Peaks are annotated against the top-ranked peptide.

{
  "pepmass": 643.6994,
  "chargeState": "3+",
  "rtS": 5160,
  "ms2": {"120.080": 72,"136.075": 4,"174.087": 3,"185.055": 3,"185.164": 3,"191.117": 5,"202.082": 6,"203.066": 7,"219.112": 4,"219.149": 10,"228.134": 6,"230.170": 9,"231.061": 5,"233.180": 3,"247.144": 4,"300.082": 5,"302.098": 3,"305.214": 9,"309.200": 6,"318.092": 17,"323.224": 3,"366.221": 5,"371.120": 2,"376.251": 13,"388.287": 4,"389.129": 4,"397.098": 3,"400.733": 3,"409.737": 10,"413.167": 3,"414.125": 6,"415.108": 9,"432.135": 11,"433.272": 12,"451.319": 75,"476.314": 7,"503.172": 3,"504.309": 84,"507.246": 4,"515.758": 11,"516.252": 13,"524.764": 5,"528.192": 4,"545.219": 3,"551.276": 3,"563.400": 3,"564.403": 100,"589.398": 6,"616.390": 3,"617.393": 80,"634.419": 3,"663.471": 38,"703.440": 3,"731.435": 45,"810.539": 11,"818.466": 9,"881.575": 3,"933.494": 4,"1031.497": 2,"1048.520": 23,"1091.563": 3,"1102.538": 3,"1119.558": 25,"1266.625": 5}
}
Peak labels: Imm-F 120.08; int(NS-CO) 174.09; int(SN[Deamidated]-H2O) 185.06; int(AF-CO) 191.12; int(NS) 202.08; int(SN[Deamidated]) 203.07; int(AF) 219.11; int(FV-CO) 219.15; int(LN) 228.13; int(N[Deamidated]D) 231.06; int(FV) 247.14; int(SN[Deamidated]D-H2O) 300.08; int(N[Deamidated]DA) 302.10; intact tag 305.21; int(SN[Deamidated]D) 318.09; b1 376.25; int(SN[Deamidated]DA) 389.13; int(NSN[Deamidated]D) 432.14; b2 433.27; y1 451.32; a3 476.31; b3 504.31; y2 564.40; a4 589.40; b4 617.39; y3 663.47; a5 703.44; b5 731.44; y4 810.54; b6 818.47; y5 881.58; b7 933.49; b8-NH3 1031.50; b8 1048.52; a9 1091.56; b9-NH3 1102.54; b9 1119.56; b10 1266.63
Plausible peptides:
* [TMTpro]-AGALNSN[Deamidated]DAFVLK[TMTpro], almost certain, 99%
Mods: a TMTpro tag on the N-terminus, deamidation on N7 and a TMTpro tag on K13
Calculated monoisotopic mass: 1928.0864 Da
Precursor error: -5.2 ppm
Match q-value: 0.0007

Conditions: The material is from Homo sapiens. Peptides were produced with trypsin as the protease. Spectra from Orbitrap Exploris 480, fragmentation method HCD.